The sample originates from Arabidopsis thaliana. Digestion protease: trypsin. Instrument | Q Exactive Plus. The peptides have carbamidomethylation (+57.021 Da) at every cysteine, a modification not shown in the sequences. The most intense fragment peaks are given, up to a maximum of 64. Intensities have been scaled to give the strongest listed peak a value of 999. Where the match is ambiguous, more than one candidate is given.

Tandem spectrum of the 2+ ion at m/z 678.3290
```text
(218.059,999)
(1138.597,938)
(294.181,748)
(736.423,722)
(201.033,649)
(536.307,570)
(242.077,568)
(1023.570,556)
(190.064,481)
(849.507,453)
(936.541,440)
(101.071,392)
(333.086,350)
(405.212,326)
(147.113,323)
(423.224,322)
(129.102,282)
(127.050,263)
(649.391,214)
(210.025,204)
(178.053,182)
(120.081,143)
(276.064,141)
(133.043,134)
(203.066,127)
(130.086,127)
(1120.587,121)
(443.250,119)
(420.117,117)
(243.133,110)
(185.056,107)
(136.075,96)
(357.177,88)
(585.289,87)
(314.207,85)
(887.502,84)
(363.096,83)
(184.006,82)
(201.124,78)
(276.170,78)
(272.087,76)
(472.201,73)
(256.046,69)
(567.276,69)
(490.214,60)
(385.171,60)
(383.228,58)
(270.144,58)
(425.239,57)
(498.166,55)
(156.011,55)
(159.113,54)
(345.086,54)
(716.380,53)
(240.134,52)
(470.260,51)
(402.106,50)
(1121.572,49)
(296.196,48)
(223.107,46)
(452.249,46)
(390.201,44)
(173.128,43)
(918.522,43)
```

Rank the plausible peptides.
GCDSSLSILEFK (confidence 0.99)

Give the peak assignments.
immonium F 120.081 | y1-H2O+ 129.102 | y1-NH3+ 130.086 | immonium C(cam) 133.043 | y1+ 147.113 | int. SL-CO 173.128 | int. DS-H2O 185.056 | a2+ 190.064 | int. SL 201.124 | int. DS 203.066 | b2+ 218.059 | int. LE 243.133 | int. CD 276.064 | y2-H2O+ 276.170 | y2+ 294.181 | int. LSI-H2O 296.196 | int. LSI 314.207 | b3+ 333.086 | int. CDS-H2O 345.086 | int. CDS 363.096 | int. LEF 390.201 | b4-H2O+ 402.106 | y3-H2O+ 405.212 | b4+ 420.117 | y3+ 423.224 | int. SILE 443.250 | y4+ 536.307 | y5+ 649.391 | y6+ 736.423 | y7+ 849.507 | y8-H2O+ 918.522 | y8+ 936.541 | y9+ 1023.570 | y10-H2O+ 1120.587 | y10-NH3+ 1121.572 | y10+ 1138.597

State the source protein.
Uncharacterized protein (AXX17_At3g56830, A0A178VJL9), residues 327 to 338 (shared; other genes: 4).

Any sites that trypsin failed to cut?
None present.

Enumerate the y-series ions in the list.
y1, y2, y3, y4, y5, y6, y7, y8, y9 and y10.